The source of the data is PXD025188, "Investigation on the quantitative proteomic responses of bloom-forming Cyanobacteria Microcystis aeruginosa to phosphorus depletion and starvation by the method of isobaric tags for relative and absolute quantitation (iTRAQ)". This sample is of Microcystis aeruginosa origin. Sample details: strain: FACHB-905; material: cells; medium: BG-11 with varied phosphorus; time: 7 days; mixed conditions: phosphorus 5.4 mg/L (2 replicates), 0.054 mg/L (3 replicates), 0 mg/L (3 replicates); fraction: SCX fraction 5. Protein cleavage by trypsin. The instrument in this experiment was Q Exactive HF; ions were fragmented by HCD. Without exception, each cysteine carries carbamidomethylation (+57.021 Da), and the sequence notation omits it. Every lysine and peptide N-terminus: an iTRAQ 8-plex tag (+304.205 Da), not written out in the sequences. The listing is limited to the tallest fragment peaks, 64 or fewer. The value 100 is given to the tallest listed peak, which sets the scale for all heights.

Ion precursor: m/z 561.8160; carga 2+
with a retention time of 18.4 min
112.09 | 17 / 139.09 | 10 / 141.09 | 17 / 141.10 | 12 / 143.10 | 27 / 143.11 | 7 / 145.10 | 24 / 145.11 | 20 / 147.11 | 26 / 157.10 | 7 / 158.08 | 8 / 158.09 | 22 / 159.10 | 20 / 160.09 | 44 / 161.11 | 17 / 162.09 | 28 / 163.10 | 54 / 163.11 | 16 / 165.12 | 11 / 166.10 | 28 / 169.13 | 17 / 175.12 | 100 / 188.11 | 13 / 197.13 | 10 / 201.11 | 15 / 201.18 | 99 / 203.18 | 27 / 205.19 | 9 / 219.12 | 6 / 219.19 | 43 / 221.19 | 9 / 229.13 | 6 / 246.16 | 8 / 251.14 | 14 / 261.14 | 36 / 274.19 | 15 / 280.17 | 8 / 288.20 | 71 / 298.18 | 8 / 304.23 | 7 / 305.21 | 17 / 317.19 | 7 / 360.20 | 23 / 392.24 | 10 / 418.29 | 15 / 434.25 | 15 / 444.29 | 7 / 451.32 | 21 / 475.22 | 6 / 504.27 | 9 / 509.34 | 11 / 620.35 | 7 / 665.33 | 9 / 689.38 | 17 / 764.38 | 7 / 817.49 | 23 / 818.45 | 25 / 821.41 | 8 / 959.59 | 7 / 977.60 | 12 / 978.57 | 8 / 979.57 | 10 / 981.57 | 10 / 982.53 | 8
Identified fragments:
- 175.12: y1
- 246.16: y2
- 689.38: y6
- 434.25: b1
- 665.33: b3
- 764.38: b4
- 158.09: y1-NH3
- 229.13: y2-NH3
- 112.09: imm R-NH3
Sequences that fit:
1) EACVLAR 99%
Modified residues: only the fixed ones
Formula: C40[13C]7H83N14[15N]O14S
Precursor error: +0.4 ppm
Cleavages seen: 5 of 6
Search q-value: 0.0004
From protein: DNA-directed RNA polymerase subunit beta' (rpoC2, B0JGK8)
Position in protein: 996-1002
Organism: Microcystis aeruginosa